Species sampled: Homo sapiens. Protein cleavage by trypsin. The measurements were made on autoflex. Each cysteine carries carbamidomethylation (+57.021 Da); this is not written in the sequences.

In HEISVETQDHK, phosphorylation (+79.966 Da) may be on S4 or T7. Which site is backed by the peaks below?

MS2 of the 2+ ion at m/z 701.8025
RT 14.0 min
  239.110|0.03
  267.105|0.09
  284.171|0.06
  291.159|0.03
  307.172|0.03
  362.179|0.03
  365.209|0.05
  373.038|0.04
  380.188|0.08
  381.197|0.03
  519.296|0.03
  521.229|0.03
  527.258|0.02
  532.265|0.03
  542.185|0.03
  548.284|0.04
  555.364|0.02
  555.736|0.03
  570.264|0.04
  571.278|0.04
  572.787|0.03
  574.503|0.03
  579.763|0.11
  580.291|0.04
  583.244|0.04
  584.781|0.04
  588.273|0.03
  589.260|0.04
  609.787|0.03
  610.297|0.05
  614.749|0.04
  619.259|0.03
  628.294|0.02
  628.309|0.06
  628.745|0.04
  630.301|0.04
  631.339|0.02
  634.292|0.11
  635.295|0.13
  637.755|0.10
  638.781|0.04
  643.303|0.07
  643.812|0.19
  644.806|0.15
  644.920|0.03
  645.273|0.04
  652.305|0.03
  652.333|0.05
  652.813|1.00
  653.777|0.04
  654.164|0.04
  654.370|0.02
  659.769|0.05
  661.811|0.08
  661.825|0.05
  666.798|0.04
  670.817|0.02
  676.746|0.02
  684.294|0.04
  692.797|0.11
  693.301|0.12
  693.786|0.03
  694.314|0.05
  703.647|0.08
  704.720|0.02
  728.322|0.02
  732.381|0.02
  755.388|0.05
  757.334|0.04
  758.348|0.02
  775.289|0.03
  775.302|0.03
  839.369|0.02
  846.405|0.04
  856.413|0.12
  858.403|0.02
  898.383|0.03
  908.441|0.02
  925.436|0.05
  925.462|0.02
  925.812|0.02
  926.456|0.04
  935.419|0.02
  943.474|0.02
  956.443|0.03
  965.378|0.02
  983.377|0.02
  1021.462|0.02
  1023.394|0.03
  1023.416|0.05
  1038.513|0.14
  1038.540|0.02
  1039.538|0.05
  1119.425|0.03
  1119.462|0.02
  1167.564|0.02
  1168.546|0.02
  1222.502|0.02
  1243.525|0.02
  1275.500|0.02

The modification is on S4: HEIS[Phospho]VETQDHK. The ion evidence from y5 at 628.309, y6 at 757.334 and y7 at 856.413 matches a modified S4 and not a modification on T7.

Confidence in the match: firm, 99%
Annotated peaks: 284.17 -> y2, 527.26 -> y4, 628.31 -> y5, 757.33 -> y6, 856.41 -> y7, 1023.42 -> y8, 267.11 -> b2, 380.19 -> b3, 775.30 -> b6, 1119.43 -> b9, 628.75 -> b10²⁺, 610.30 -> y5-H2O, 925.44 -> y8-H3PO4, 1038.51 -> y9-H3PO4, 1119.46 -> y9-NH3, 1167.56 -> y10-H3PO4, 362.18 -> b3-H2O, 548.28 -> b5-H3PO4, 1021.46 -> b9-H3PO4, 579.76 -> b10-H3PO4²⁺, 239.11 -> a2, 652.81 -> precursor-H3PO4²⁺, 692.80 -> precursor-H2O²⁺, 693.30 -> precursor-NH3²⁺